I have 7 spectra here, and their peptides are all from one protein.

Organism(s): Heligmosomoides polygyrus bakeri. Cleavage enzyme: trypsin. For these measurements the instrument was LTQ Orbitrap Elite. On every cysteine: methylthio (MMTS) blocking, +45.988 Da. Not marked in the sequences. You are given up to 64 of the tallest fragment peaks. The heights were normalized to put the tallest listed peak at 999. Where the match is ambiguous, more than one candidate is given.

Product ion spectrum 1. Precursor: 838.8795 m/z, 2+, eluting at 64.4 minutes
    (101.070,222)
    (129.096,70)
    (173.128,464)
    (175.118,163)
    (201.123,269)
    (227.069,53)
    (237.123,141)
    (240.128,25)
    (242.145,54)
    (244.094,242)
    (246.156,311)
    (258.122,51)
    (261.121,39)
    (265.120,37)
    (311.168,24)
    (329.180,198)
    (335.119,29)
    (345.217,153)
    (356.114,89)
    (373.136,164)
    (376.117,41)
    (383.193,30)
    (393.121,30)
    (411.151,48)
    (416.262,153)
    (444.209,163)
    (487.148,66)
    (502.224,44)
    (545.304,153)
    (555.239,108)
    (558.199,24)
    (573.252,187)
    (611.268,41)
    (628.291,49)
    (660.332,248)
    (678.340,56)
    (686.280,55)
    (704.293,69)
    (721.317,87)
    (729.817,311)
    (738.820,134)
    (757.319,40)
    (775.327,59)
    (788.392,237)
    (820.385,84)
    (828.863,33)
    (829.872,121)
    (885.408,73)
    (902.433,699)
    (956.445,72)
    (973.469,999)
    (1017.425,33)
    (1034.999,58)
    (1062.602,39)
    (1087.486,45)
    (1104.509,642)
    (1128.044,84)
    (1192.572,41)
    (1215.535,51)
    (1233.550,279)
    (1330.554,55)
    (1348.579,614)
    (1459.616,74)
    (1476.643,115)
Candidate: SLQDEMANQDEAVAR
How sure: confident, 99%
Next best: nothing close
Peak annotations:
    (101.070,222) (Q immonium)
    (129.096,70) (none)
    (173.128,464) (a2)
    (175.118,163) (y1)
    (201.123,269) (b2)
    (227.069,53) (none)
    (237.123,141) (none)
    (240.128,25) (none)
    (242.145,54) (none)
    (244.094,242) (int QD)
    (246.156,311) (y2)
    (258.122,51) (none)
    (261.121,39) (none)
    (265.120,37) (none)
    (311.168,24) (b3-H2O)
    (329.180,198) (b3)
    (335.119,29) (none)
    (345.217,153) (none)
    (356.114,89) (none)
    (373.136,164) (int QDE)
    (376.117,41) (int DEM)
    (383.193,30) (none)
    (393.121,30) (none)
    (411.151,48) (none)
    (416.262,153) (y4)
    (444.209,163) (b4)
    (487.148,66) (none)
    (502.224,44) (none)
    (545.304,153) (y5)
    (555.239,108) (b5-H2O)
    (558.199,24) (none)
    (573.252,187) (b5)
    (611.268,41) (none)
    (628.291,49) (none)
    (660.332,248) (y6)
    (678.340,56) (none)
    (686.280,55) (b6-H2O)
    (704.293,69) (b6)
    (721.317,87) (none)
    (729.817,311) (y13-H2O++)
    (738.820,134) (y13++)
    (757.319,40) (b7-H2O)
    (775.327,59) (b7)
    (788.392,237) (y7)
    (820.385,84) (none)
    (828.863,33) (none)
    (829.872,121) (p-H2O++)
    (885.408,73) (y8-NH3)
    (902.433,699) (y8)
    (956.445,72) (y9-NH3)
    (973.469,999) (y9)
    (1017.425,33) (b9)
    (1034.999,58) (none)
    (1062.602,39) (none)
    (1087.486,45) (y10-NH3)
    (1104.509,642) (y10)
    (1128.044,84) (none)
    (1192.572,41) (none)
    (1215.535,51) (y11-H2O)
    (1233.550,279) (y11)
    (1330.554,55) (none)
    (1348.579,614) (y12)
    (1459.616,74) (y13-NH3)
    (1476.643,115) (y13)

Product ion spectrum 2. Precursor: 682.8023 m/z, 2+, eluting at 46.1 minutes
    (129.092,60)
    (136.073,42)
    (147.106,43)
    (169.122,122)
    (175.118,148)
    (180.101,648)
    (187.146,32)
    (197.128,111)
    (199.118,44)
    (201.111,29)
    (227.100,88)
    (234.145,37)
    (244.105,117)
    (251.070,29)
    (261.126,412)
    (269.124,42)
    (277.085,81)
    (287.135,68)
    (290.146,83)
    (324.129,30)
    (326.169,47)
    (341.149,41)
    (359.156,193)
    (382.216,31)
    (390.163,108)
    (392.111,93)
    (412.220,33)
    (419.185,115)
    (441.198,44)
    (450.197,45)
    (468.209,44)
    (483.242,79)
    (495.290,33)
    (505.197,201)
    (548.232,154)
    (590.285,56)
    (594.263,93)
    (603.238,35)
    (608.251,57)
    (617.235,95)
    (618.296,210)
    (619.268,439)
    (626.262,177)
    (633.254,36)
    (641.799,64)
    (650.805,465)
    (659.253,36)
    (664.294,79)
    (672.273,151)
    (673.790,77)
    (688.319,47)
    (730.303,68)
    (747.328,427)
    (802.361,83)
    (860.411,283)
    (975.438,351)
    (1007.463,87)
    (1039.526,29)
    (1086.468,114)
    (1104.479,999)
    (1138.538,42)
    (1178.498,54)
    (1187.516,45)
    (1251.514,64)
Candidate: LM(+15.99)EDLQAEEDR
How sure: confident, 99%
Next best: nothing close
Peak annotations:
    (129.092,60) (none)
    (136.073,42) (none)
    (147.106,43) (none)
    (169.122,122) (none)
    (175.118,148) (y1)
    (180.101,648) (none)
    (187.146,32) (none)
    (197.128,111) (b2-CH4SO)
    (199.118,44) (none)
    (201.111,29) (none)
    (227.100,88) (none)
    (234.145,37) (none)
    (244.105,117) (none)
    (251.070,29) (none)
    (261.126,412) (b2)
    (269.124,42) (none)
    (277.085,81) (int M(+15.99)E)
    (287.135,68) (none)
    (290.146,83) (y2)
    (324.129,30) (none)
    (326.169,47) (b3-CH4SO)
    (341.149,41) (none)
    (359.156,193) (none)
    (382.216,31) (none)
    (390.163,108) (none)
    (392.111,93) (int M(+15.99)ED)
    (412.220,33) (none)
    (419.185,115) (y3)
    (441.198,44) (b4-CH4SO)
    (450.197,45) (none)
    (468.209,44) (none)
    (483.242,79) (none)
    (495.290,33) (none)
    (505.197,201) (b4)
    (548.232,154) (y4)
    (590.285,56) (none)
    (594.263,93) (y10-CH4SO++)
    (603.238,35) (none)
    (608.251,57) (none)
    (617.235,95) (none)
    (618.296,210) (none)
    (619.268,439) (y5)
    (626.262,177) (y10++)
    (633.254,36) (none)
    (641.799,64) (none)
    (650.805,465) (p-CH4SO++)
    (659.253,36) (none)
    (664.294,79) (none)
    (672.273,151) (none)
    (673.790,77) (none)
    (688.319,47) (none)
    (730.303,68) (y6-NH3)
    (747.328,427) (y6)
    (802.361,83) (none)
    (860.411,283) (y7)
    (975.438,351) (y8)
    (1007.463,87) (none)
    (1039.526,29) (none)
    (1086.468,114) (y9-H2O)
    (1104.479,999) (y9)
    (1138.538,42) (none)
    (1178.498,54) (none)
    (1187.516,45) (y10-CH4SO)
    (1251.514,64) (y10)

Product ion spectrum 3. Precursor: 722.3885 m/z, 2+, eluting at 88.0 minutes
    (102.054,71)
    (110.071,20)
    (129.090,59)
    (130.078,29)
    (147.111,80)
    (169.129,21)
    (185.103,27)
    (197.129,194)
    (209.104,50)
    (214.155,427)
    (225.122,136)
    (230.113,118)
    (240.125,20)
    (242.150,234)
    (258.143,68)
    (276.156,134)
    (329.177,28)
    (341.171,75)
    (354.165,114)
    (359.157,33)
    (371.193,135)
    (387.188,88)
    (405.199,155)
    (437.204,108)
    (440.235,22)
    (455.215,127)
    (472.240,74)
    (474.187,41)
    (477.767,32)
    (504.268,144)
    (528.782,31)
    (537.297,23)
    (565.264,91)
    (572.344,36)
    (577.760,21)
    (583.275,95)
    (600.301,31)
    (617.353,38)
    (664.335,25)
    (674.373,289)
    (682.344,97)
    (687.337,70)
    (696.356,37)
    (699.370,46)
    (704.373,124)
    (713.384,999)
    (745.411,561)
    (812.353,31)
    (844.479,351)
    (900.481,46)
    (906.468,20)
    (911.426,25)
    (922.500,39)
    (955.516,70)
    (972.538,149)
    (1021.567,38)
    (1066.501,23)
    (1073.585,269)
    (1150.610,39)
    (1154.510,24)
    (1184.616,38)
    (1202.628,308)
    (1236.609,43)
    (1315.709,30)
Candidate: QLETQVAGLVEEK
How sure: confident, 99%
Next best: nothing close
Peak annotations:
    (102.054,71) (E immonium)
    (110.071,20) (none)
    (129.090,59) (none)
    (130.078,29) (none)
    (147.111,80) (y1)
    (169.129,21) (none)
    (185.103,27) (none)
    (197.129,194) (none)
    (209.104,50) (none)
    (214.155,427) (a2)
    (225.122,136) (b2-NH3)
    (230.113,118) (int TQ)
    (240.125,20) (none)
    (242.150,234) (b2)
    (258.143,68) (y2-H2O)
    (276.156,134) (y2)
    (329.177,28) (y6-NH3++)
    (341.171,75) (none)
    (354.165,114) (b3-NH3)
    (359.157,33) (int ETQ)
    (371.193,135) (b3)
    (387.188,88) (y3-H2O)
    (405.199,155) (y3)
    (437.204,108) (none)
    (440.235,22) (none)
    (455.215,127) (b4-NH3)
    (472.240,74) (b4)
    (474.187,41) (none)
    (477.767,32) (y9-H2O++)
    (504.268,144) (y4)
    (528.782,31) (y10-NH3++)
    (537.297,23) (y10++)
    (565.264,91) (none)
    (572.344,36) (none)
    (577.760,21) (none)
    (583.275,95) (b5-NH3)
    (600.301,31) (b5)
    (617.353,38) (y5)
    (664.335,25) (none)
    (674.373,289) (y6)
    (682.344,97) (b6-NH3)
    (687.337,70) (none)
    (696.356,37) (none)
    (699.370,46) (b6)
    (704.373,124) (none)
    (713.384,999) (p-H2O++)
    (745.411,561) (y7)
    (812.353,31) (none)
    (844.479,351) (y8)
    (900.481,46) (none)
    (906.468,20) (none)
    (911.426,25) (none)
    (922.500,39) (b9-H2O)
    (955.516,70) (y9-NH3)
    (972.538,149) (y9)
    (1021.567,38) (b10-H2O)
    (1066.501,23) (none)
    (1073.585,269) (y10)
    (1150.610,39) (b11-H2O)
    (1154.510,24) (none)
    (1184.616,38) (y11-H2O)
    (1202.628,308) (y11)
    (1236.609,43) (none)
    (1315.709,30) (y12)

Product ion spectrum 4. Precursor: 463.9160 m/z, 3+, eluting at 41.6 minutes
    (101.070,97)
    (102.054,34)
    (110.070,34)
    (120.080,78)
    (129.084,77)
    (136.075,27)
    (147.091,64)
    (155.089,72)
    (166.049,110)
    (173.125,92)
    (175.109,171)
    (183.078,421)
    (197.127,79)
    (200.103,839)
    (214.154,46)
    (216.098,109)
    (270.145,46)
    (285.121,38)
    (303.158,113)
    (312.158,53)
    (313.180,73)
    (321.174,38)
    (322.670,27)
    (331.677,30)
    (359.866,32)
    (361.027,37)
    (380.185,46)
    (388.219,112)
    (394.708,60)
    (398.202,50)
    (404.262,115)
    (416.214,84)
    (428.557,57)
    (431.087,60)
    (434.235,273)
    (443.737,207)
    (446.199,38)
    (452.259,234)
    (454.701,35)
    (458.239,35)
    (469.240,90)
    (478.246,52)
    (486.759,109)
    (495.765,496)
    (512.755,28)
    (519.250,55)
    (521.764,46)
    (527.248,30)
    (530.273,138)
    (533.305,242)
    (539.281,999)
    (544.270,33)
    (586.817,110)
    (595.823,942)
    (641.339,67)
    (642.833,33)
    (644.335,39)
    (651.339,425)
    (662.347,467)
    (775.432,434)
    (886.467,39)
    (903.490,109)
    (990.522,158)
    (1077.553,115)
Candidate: AQLSSQLEETKR
How sure: confident, 99%
Next best: nothing close
Peak annotations:
    (101.070,97) (Q immonium)
    (102.054,34) (E immonium)
    (110.070,34) (none)
    (120.080,78) (none)
    (129.084,77) (none)
    (136.075,27) (none)
    (147.091,64) (none)
    (155.089,72) (none)
    (166.049,110) (none)
    (173.125,92) (none)
    (175.109,171) (none)
    (183.078,421) (b2-NH3)
    (197.127,79) (none)
    (200.103,839) (b2)
    (214.154,46) (none)
    (216.098,109) (int SQ)
    (270.145,46) (none)
    (285.121,38) (none)
    (303.158,113) (none)
    (312.158,53) (none)
    (313.180,73) (none)
    (321.174,38) (none)
    (322.670,27) (y5-H2O++)
    (331.677,30) (y5++)
    (359.866,32) (none)
    (361.027,37) (none)
    (380.185,46) (none)
    (388.219,112) (y6++)
    (394.708,60) (none)
    (398.202,50) (none)
    (404.262,115) (y3)
    (416.214,84) (int QLSS)
    (428.557,57) (none)
    (431.087,60) (none)
    (434.235,273) (none)
    (443.737,207) (y7-NH3++)
    (446.199,38) (none)
    (452.259,234) (none)
    (454.701,35) (none)
    (458.239,35) (p-NH3+++)
    (469.240,90) (b5-H2O)
    (478.246,52) (none)
    (486.759,109) (y8-H2O++)
    (495.765,496) (y8++)
    (512.755,28) (none)
    (519.250,55) (none)
    (521.764,46) (none)
    (527.248,30) (none)
    (530.273,138) (y9-H2O++)
    (533.305,242) (y4)
    (539.281,999) (y9++)
    (544.270,33) (none)
    (586.817,110) (y10-H2O++)
    (595.823,942) (y10++)
    (641.339,67) (none)
    (642.833,33) (none)
    (644.335,39) (y5-H2O)
    (651.339,425) (y11-NH3++)
    (662.347,467) (y5)
    (775.432,434) (y6)
    (886.467,39) (y7-NH3)
    (903.490,109) (y7)
    (990.522,158) (y8)
    (1077.553,115) (y9)

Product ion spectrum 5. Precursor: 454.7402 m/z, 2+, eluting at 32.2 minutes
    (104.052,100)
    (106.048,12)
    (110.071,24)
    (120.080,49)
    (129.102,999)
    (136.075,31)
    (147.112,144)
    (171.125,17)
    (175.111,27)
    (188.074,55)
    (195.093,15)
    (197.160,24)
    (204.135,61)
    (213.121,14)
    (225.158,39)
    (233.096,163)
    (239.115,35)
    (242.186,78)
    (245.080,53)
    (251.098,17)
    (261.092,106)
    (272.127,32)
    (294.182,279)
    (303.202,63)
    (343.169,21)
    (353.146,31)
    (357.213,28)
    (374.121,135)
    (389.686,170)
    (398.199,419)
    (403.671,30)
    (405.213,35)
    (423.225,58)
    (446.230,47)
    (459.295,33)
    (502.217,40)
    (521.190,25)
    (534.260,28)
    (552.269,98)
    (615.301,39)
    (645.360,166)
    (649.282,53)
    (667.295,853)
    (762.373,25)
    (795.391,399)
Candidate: LKDEEFK
How sure: confident, 99%
Next best: nothing close
Peak annotations:
    (104.052,100) (none)
    (106.048,12) (none)
    (110.071,24) (none)
    (120.080,49) (F immonium)
    (129.102,999) (y1-H2O)
    (136.075,31) (none)
    (147.112,144) (y1)
    (171.125,17) (none)
    (175.111,27) (none)
    (188.074,55) (none)
    (195.093,15) (none)
    (197.160,24) (none)
    (204.135,61) (none)
    (213.121,14) (none)
    (225.158,39) (b2-NH3)
    (233.096,163) (none)
    (239.115,35) (none)
    (242.186,78) (b2)
    (245.080,53) (none)
    (251.098,17) (none)
    (261.092,106) (none)
    (272.127,32) (none)
    (294.182,279) (y2)
    (303.202,63) (none)
    (343.169,21) (none)
    (353.146,31) (none)
    (357.213,28) (b3)
    (374.121,135) (int DEE)
    (389.686,170) (y6-NH3++)
    (398.199,419) (y6++)
    (403.671,30) (none)
    (405.213,35) (y3-H2O)
    (423.225,58) (y3)
    (446.230,47) (p-NH3++)
    (459.295,33) (none)
    (502.217,40) (int KDEE)
    (521.190,25) (int DEEF)
    (534.260,28) (y4-H2O)
    (552.269,98) (y4)
    (615.301,39) (b5)
    (645.360,166) (none)
    (649.282,53) (y5-H2O)
    (667.295,853) (y5)
    (762.373,25) (b6)
    (795.391,399) (y6)

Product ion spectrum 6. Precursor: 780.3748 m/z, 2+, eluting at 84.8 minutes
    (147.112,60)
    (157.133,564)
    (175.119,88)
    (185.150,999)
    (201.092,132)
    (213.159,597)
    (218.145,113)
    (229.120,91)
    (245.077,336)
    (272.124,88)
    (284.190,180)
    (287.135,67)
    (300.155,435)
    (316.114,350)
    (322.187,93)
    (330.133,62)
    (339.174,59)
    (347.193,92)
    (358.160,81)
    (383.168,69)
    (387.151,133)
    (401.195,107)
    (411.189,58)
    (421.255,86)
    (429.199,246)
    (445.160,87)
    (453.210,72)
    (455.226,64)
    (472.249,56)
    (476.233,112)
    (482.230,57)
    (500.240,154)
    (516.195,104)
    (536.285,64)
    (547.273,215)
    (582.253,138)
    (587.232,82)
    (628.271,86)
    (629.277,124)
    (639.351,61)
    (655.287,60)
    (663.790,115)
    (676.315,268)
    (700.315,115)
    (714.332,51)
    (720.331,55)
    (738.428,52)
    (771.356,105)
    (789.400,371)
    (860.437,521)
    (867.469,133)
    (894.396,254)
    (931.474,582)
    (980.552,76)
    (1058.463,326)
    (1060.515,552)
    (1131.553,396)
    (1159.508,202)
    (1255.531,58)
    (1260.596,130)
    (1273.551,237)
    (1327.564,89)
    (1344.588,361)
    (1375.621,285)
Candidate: ALDEAEAALEAEEAK
How sure: confident, 99%
Next best: nothing close
Peak annotations:
    (147.112,60) (y1)
    (157.133,564) (a2)
    (175.119,88) (none)
    (185.150,999) (none)
    (201.092,132) (none)
    (213.159,597) (none)
    (218.145,113) (none)
    (229.120,91) (int LD)
    (245.077,336) (int DE)
    (272.124,88) (int AEA)
    (284.190,180) (none)
    (287.135,67) (none)
    (300.155,435) (b3)
    (316.114,350) (int DEA)
    (322.187,93) (none)
    (330.133,62) (none)
    (339.174,59) (none)
    (347.193,92) (y3)
    (358.160,81) (int LDE)
    (383.168,69) (none)
    (387.151,133) (none)
    (401.195,107) (none)
    (411.189,58) (b4-H2O)
    (421.255,86) (none)
    (429.199,246) (b4)
    (445.160,87) (int DEAE)
    (453.210,72) (none)
    (455.226,64) (none)
    (472.249,56) (none)
    (476.233,112) (y4)
    (482.230,57) (b5-H2O)
    (500.240,154) (b5)
    (516.195,104) (none)
    (536.285,64) (none)
    (547.273,215) (y5)
    (582.253,138) (none)
    (587.232,82) (none)
    (628.271,86) (none)
    (629.277,124) (b6)
    (639.351,61) (none)
    (655.287,60) (none)
    (663.790,115) (none)
    (676.315,268) (y6)
    (700.315,115) (b7)
    (714.332,51) (none)
    (720.331,55) (none)
    (738.428,52) (none)
    (771.356,105) (b8)
    (789.400,371) (y7)
    (860.437,521) (y8)
    (867.469,133) (none)
    (894.396,254) (none)
    (931.474,582) (y9)
    (980.552,76) (none)
    (1058.463,326) (none)
    (1060.515,552) (y10)
    (1131.553,396) (y11)
    (1159.508,202) (none)
    (1255.531,58) (none)
    (1260.596,130) (y12)
    (1273.551,237) (none)
    (1327.564,89) (none)
    (1344.588,361) (none)
    (1375.621,285) (y13)

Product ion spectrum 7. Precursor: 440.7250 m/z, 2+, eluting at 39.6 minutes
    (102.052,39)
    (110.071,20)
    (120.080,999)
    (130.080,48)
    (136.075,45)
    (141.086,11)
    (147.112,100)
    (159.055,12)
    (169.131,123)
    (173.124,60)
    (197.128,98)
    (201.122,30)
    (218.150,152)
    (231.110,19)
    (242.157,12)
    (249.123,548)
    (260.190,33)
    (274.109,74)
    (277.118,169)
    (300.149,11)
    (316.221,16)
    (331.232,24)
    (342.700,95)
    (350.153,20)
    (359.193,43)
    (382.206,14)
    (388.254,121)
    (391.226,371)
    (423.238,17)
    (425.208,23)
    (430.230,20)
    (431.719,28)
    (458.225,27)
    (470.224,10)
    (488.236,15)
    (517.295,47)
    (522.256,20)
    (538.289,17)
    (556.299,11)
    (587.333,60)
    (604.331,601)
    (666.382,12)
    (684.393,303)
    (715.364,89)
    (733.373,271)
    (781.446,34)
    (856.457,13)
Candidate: FESEGLAK
How sure: confident, 99%
Next best: nothing close
Peak annotations:
    (102.052,39) (none)
    (110.071,20) (none)
    (120.080,999) (F immonium)
    (130.080,48) (none)
    (136.075,45) (none)
    (141.086,11) (none)
    (147.112,100) (y1)
    (159.055,12) (none)
    (169.131,123) (none)
    (173.124,60) (none)
    (197.128,98) (none)
    (201.122,30) (y2-NH3)
    (218.150,152) (y2)
    (231.110,19) (none)
    (242.157,12) (none)
    (249.123,548) (a2)
    (260.190,33) (none)
    (274.109,74) (none)
    (277.118,169) (b2)
    (300.149,11) (none)
    (316.221,16) (none)
    (331.232,24) (y3)
    (342.700,95) (none)
    (350.153,20) (none)
    (359.193,43) (none)
    (382.206,14) (none)
    (388.254,121) (y4)
    (391.226,371) (none)
    (423.238,17) (none)
    (425.208,23) (none)
    (430.230,20) (none)
    (431.719,28) (p-H2O++)
    (458.225,27) (none)
    (470.224,10) (none)
    (488.236,15) (none)
    (517.295,47) (y5)
    (522.256,20) (none)
    (538.289,17) (none)
    (556.299,11) (none)
    (587.333,60) (none)
    (604.331,601) (y6)
    (666.382,12) (none)
    (684.393,303) (none)
    (715.364,89) (y7-H2O)
    (733.373,271) (y7)
    (781.446,34) (none)
    (856.457,13) (none)

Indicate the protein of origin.
Myosin-3 (HPBE_LOCUS11362, A0A183FTG3).